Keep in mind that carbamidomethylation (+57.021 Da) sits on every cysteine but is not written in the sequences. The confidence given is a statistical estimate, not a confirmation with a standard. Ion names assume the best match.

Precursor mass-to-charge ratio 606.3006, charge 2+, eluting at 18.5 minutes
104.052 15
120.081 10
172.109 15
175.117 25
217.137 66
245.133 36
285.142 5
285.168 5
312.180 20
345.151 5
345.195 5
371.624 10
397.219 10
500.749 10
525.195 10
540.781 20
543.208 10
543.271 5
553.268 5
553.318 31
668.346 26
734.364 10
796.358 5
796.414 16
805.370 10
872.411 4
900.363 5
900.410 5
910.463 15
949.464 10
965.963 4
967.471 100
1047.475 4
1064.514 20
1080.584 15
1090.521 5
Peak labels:
y1 +R 175.117
y2 +H 312.180
y5 +GAI 553.318
y6 +D 668.346
y8 +GA 796.414
y10 +GG 910.463
y11 +G 967.471
y12++ +L 540.781
b2 +ML 245.133
b11 900.410
y11-H2O 949.464
a2 217.137
imm(M) 104.052
ID: MLGGGGADGAIHR 0.99
Modifications: none | Molecular formula: C49H82N18O16S | Monoisotopic mass: 1210.5877 Da | Error: -0.9 ppm | Matched intensity: 67% | Bond coverage: 8 of 12 | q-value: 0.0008 | Protein: Uncharacterized protein LOC101513791 (LOC101513791, A0A1S2Y2Z1) | Organism: Cicer arietinum | Measured neutral mass: 1210.587 Da | Stretches of unproven order: G6-A7, G9-I11

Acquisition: Sampled organism(s): Cicer arietinum. Proteolytic enzyme: trypsin. Analysis was carried out on TripleTOF 6600.